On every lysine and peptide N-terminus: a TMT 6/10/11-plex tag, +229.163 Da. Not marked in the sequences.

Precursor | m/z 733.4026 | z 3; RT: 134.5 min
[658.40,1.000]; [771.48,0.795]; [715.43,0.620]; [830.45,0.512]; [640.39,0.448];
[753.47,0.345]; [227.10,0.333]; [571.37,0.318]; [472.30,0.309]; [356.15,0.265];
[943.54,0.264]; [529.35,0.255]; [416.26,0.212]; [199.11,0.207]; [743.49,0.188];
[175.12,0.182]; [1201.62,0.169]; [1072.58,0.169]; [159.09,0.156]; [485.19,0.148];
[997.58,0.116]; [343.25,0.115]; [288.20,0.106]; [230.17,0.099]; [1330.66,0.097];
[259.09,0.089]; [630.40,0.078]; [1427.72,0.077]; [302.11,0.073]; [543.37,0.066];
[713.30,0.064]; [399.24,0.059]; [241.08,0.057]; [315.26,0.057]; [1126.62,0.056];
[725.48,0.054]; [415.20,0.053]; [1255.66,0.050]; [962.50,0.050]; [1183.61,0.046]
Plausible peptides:
- IEVSLPEEELDWIQLR | 0.99
Calculated mass: 2197.1833 Da
Matched intensity: 99%
Bonds covered: 15 of 15
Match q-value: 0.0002
Source protein: RE16337p (Dmel\CG9921, Q9VXH4)
Protein's organism: Drosophila melanogaster
Precursor neutral mass: 2197.186 Da
Matched peaks: b4 658.40 | b5 771.48 | y5 715.43 | y6 830.45 | b4-H2O 640.39 | b5-H2O 753.47 | internal PE 227.10 | b3 571.37 | b2 472.30 | internal PEE 356.15 | y7 943.54 | y4 529.35 | y3 416.26 | internal PE-CO 199.11 | a5 743.49 | y1 175.12 | y9 1201.62 | y8 1072.58 | W immonium 159.09 | internal PEEE 485.19 | b7 997.58 | b1 343.25 | y2 288.20 | intact tag 230.17 | y10 1330.66 | internal EE 259.09 | a4 630.40 | y11 1427.72 | internal DW 302.11 | a3 543.37 | internal PEEELD 713.30 | y3-NH3 399.24 | internal EE-H2O 241.08 | a1 315.26 | b8 1126.62 | internal LDW 415.20 | b9 1255.66 | y9-H2O 1183.61

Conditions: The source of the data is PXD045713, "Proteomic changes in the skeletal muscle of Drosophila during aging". The analysed material came from Drosophila melanogaster. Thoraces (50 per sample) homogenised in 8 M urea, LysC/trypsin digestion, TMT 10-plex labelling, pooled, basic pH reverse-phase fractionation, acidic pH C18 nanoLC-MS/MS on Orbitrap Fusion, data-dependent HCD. Experimental condition: run type: fraction series; strain: w1118; material: thorax (skeletal muscle), male; mixed conditions: age 1 week and 8 weeks; fraction: 15. Cleavage enzyme: trypsin. Measured on Orbitrap Fusion (HCD).